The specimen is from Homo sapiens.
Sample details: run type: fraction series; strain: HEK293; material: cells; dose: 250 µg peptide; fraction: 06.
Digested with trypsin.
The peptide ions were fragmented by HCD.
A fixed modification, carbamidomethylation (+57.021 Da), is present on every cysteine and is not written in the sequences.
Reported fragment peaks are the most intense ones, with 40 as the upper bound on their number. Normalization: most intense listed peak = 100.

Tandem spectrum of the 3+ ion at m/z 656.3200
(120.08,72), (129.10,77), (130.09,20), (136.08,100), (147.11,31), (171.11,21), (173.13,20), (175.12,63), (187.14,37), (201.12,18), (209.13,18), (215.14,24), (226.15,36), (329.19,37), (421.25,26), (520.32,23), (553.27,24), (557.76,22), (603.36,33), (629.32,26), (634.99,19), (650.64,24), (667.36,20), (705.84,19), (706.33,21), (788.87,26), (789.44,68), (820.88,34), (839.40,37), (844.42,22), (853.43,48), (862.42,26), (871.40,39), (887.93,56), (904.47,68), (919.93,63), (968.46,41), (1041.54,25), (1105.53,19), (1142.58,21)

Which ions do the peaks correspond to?
175.12 y1, 421.25 y3, 520.32 y4, 667.36 y5, 853.43 y6, 968.46 y7, 1105.53 y8, 553.27 y8(2+), 705.84 y11(2+), 820.88 y13(2+), 871.40 y14(2+), 919.93 y15(2+), 226.15 b2, 862.42 b8, 557.76 b10(2+), 789.44 y6-CH4SO, 904.47 y7-CH4SO, 1142.58 y9-CH4SO, 788.87 y13-CH4SO(2+), 839.40 y14-CH4SO(2+), 209.13 b2-NH3, 844.42 b8-H2O, 887.93 b15-H2O(2+), 634.99 precursor-CH4SO(3+), 650.64 precursor-NH3(3+), 120.08 imm F

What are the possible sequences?
1. KPTTEGFTHDWM[+15.9949]VFVR [firm]

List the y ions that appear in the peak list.
y1, y3, y4, y5, y6, y7, y8, y11, y13, y14 and y15.

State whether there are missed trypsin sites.
Missed sites: 0.